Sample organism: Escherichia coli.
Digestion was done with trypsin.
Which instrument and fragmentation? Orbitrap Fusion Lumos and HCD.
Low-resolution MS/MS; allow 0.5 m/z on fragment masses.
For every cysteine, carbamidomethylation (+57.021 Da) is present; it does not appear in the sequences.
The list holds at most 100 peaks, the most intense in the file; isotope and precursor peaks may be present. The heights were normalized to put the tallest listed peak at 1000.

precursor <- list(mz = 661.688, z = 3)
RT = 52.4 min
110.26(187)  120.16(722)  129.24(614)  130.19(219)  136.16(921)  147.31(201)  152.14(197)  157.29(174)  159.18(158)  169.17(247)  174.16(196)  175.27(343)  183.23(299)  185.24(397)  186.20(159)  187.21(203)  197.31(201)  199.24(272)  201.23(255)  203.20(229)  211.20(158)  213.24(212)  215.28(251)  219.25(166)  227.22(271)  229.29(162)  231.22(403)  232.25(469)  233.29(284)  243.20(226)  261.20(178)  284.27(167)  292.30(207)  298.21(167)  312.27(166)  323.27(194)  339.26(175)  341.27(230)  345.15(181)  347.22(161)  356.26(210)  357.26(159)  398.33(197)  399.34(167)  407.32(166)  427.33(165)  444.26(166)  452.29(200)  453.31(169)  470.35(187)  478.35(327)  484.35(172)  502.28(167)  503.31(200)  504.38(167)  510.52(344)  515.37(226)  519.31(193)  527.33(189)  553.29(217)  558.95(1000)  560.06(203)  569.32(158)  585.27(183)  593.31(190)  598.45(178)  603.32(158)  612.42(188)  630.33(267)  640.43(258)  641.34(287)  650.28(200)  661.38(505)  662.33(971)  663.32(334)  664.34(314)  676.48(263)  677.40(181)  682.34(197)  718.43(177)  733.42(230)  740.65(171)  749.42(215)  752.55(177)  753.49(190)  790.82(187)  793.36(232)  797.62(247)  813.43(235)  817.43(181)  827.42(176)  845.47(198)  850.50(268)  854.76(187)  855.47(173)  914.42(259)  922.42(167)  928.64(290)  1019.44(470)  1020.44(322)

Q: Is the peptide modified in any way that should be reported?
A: No.

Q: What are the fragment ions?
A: 120.16 imm F, 129.24 a2+, 157.29 b2+ or y1-H2O+, 175.27 y1+, 232.25 y2+, 347.22 y3+, 398.33 b4+, 510.52 y9++, 527.33 b5+, 558.95 y10++, 593.31 y5+, 640.43 b6+, 753.49 b7+, 793.36 y7+ or y14++, 922.42 y8+, 1019.44 y9+, 1020.44 y9+ 13C

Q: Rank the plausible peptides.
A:
1. GVKLELINPPEEAFVDGR (99%)

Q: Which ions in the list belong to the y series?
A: y1, y2, y3, y5, y8, y9 and y10.